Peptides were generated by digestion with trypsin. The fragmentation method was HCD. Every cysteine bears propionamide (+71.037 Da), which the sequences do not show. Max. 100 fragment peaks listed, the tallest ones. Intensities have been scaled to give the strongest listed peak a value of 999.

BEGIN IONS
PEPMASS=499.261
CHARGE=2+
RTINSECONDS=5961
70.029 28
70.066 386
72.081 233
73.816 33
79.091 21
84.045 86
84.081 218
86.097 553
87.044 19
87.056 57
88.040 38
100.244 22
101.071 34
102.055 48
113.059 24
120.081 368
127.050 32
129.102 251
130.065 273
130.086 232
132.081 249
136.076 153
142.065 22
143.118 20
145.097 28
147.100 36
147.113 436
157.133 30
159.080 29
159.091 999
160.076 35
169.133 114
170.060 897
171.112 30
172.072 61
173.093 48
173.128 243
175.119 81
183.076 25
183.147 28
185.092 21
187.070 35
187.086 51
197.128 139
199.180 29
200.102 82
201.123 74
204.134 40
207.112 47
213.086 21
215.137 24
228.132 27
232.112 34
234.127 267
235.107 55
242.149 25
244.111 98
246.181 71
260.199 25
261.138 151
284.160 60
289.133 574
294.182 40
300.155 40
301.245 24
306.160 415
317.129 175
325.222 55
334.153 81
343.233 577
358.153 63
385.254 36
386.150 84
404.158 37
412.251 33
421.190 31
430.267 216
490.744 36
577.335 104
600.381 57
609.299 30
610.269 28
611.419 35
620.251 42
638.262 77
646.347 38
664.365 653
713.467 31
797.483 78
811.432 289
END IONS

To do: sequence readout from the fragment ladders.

Precursor m/z 499.261, charge 2+, neutral mass 996.507 Da.

y-ion series, C-terminus onward, starting at 19.018 (water plus a proton):
y1 147.113: +128.095 = K
y2 246.181: +99.068 = V
y3 343.233: +97.052 = P
y4 430.267: +87.034 = S
y5 577.335: +147.068 = F
y6 664.365: +87.030 = S
y7 811.432: +147.067 = F
Mass difference, last y ion to MH+: 186.08 = W

b-ion ladder, read starting at the N-terminus, from a single proton (1.007):
b2 334.153: +333.146 = possibly F + W
b3 421.190: +87.037 = S

Record: peptide WFSFSPVK, matched; mass 996.507 Da, calculated.

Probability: 0.99
Matched peaks: immonium P at 70.066, immonium V at 72.081, immonium K-NH3 at 84.081, immonium F at 120.081, y1-H2O at 129.102, y1-NH3 at 130.086, y1 at 147.113, immonium W at 159.091, internal PV-CO at 169.133, internal SP at 185.092, internal PV at 197.128, internal FS-CO at 207.112, internal FS at 235.107, y2 at 246.181, internal SPV at 284.160, a2 at 306.160, y3-H2O at 325.222, b2 at 334.153, y3 at 343.233, y4-H2O at 412.251, b3 at 421.190, y4 at 430.267, prec-NH3++ at 490.744, y5 at 577.335, y6-H2O at 646.347, y6 at 664.365, y7 at 811.432